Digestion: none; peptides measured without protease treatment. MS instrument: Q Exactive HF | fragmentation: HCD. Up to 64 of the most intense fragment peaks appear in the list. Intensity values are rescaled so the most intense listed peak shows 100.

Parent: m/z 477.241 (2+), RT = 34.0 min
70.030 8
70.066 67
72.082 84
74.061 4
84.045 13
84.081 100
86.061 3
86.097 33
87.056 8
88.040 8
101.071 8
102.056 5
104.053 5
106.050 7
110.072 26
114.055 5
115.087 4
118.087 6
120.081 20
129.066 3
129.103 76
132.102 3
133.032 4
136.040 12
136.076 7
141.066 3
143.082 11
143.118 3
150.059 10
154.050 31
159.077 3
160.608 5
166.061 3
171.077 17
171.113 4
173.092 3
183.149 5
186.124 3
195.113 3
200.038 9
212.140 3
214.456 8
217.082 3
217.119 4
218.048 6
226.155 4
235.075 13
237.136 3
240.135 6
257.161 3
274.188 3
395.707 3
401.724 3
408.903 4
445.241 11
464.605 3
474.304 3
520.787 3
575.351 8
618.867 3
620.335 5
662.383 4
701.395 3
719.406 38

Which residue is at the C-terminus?
V = valine.

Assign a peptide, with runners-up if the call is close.
SM[Oxidation]GSTTVRV (99%)

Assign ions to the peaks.
y1 118.087
y2 274.188
y4 474.304
y5 575.351
y6 662.383
y7 719.406
b2 235.075
y2-NH3 257.161
y7-H2O 701.395
b2-CH4SO 171.077
precursor-CH4SO++ 445.241
immonium V 72.082
immonium T 74.061
immonium M 104.053

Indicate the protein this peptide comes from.
Receptor-type tyrosine-protein phosphatase F (PTPRF, P10586), residues 617 to 625.